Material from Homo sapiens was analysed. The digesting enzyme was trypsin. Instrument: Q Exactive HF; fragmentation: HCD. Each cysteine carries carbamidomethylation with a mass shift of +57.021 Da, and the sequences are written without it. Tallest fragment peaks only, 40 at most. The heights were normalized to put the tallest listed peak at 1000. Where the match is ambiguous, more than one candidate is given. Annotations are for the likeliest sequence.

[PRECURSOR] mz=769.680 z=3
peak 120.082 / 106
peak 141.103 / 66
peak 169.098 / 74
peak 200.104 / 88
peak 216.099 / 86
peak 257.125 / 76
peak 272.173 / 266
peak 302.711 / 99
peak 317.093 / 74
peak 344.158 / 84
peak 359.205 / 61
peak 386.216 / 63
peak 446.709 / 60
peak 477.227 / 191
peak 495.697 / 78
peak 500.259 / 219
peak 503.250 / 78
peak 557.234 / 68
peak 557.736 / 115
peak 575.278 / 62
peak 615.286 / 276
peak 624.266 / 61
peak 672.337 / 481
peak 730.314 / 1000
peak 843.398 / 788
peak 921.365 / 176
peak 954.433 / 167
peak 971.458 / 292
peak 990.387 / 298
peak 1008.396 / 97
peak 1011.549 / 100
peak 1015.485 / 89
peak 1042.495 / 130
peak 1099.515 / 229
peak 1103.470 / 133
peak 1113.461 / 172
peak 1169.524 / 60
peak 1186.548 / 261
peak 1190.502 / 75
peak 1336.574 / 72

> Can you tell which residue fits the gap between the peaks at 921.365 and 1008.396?
It works out to 87.031, which fits serine (S) (residue mass 87.032).

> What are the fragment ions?
y2 +PR	272.173
y3 +N	386.216
y4 +N	500.259
y5 +D	615.286
y6 +D	730.314
y7 +I	843.398
y8 +Q	971.458
y9 +A	1042.495
y10 +G	1099.515
y11 +S	1186.548
b7	921.365
b8 +S	1008.396
b12	1336.574
y8-NH3	954.433
y8-H2O(2+)	477.227
y11-NH3	1169.524
b8-H2O	990.387
b8-H2O(2+)	495.697
b9-H2O	1103.470
b10-H2O	1190.502
b11-H2O(2+)	624.266
AQ internal	200.104
SGA internal	216.099
GAQ internal	257.125
SGAQ internal	344.158
imm. F	120.082

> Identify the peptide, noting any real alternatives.
NLHQS[Phospho]NFSLSGAQIDDNNPR
Posterior probability: 0.99

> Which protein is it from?
Dihydropyrimidinase-related protein 1 (CRMP1, Q14194), residues 533 to 552.

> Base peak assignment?
The ion at m/z 730.314 is y6, corresponding to the last 6 residues (DDNNPR), charge 1+.